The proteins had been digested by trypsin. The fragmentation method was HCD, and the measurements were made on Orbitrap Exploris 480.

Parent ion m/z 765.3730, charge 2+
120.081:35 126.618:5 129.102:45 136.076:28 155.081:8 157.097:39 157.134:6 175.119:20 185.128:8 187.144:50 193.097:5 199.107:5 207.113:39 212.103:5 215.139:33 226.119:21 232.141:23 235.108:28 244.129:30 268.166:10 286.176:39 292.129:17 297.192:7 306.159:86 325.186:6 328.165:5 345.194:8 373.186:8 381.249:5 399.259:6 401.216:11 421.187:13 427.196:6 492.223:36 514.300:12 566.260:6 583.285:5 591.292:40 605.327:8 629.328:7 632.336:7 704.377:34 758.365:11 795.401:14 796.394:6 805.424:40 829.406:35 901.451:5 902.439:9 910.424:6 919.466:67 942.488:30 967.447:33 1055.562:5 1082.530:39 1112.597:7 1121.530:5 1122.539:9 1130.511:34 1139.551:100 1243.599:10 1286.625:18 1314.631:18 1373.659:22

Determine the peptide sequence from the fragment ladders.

Taking the precursor at m/z 765.3730 with its charge of 2+, we get a neutral mass of 1528.731 Da.

Reading the y ions from the C-terminus, with water plus a proton (19.018) as the start:
y1 175.119: +156.101 = R
y2 306.159: +131.040 = M
y3 421.187: +115.028 = D
y4 492.223: +71.036 = A
y5 591.292: +99.069 = V
y6 704.377: +113.085 = L/I
y7 805.424: +101.047 = T
y8 919.466: +114.042 = N
y9 1082.530: +163.064 = Y
y10 1139.551: +57.021 = G
y11 1286.625: +147.074 = F
y12 1373.659: +87.034 = S
Remaining mass between the last y ion and MH+: 156.08 = maybe G + V; order not shown

b series, read from the N-terminus, beginning at a proton (1.007):
b? 157.097: +156.090 = maybe R, or G + V; order not shown
b? 244.129: +87.032 = S

Putting the steps together: [156.090 Da]SFGYNTLVADMR. This is not a full sequence. Leu and Ile weigh the same, so both are written L.

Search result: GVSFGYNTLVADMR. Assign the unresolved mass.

156.090 = GV (calculated 156.090)
Its calculated mass is 1528.734 Da, and the precursor gives 1528.731.

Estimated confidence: almost certain
Assigned peaks: 120.081 is F immonium | 129.102 is a2 | 136.076 is Y immonium | 157.097 is b2 | 175.119 is y1 | 207.113 is SF-CO internal | 226.119 is b3-H2O | 235.108 is SF internal | 244.129 is b3 | 292.129 is SFG internal | 306.159 is y2 | 373.186 is b4-H2O | 421.187 is y3 | 492.223 is y4 | 591.292 is y5 | 704.377 is y6 | 805.424 is y7 | 901.451 is y8-H2O | 902.439 is y8-NH3 | 919.466 is y8 | 1082.530 is y9 | 1139.551 is y10 | 1286.625 is y11 | 1373.659 is y12
Further peaks fit a co-eluting peptide: TIALYGDYTLADGR, 2+, precursor 764.89. Ions: 215.139 is b2 | 232.141 is y2 | 286.176 is b3 | 399.259 is b4 | 632.336 is y6 | 795.401 is y7 | 910.424 is y8 | 967.447 is y9 | 1130.511 is y10 | 1243.599 is y11 | 1314.631 is y12